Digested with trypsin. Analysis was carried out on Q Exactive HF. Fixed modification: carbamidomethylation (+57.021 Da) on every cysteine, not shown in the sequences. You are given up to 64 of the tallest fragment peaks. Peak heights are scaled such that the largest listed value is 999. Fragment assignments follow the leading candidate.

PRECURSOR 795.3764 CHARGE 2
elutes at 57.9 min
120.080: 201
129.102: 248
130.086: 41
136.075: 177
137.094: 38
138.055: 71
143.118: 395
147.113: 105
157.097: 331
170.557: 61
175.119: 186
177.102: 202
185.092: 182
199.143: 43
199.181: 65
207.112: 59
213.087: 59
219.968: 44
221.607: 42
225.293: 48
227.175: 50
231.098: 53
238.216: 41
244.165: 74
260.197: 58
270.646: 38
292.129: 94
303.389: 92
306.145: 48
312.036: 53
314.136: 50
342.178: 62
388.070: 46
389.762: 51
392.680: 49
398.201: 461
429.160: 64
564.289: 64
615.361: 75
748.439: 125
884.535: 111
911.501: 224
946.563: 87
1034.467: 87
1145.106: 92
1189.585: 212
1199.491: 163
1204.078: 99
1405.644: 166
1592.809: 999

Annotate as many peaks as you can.
y1 (147.113); y2 (260.197); y6 (748.439); y7 (911.501); y9 (1189.585); b2 (185.092); y1-H2O (129.102); y1-NH3 (130.086); a2 (157.097); internal-PSE (314.136); internal-NQV (342.178); internal-PSED (429.160); imm. F (120.080); imm. Y (136.075)

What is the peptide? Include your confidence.
SPSEDYYFNQVLK - 0.99

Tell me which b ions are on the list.
b2.

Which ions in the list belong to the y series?
y1, y2, y6, y7 and y9.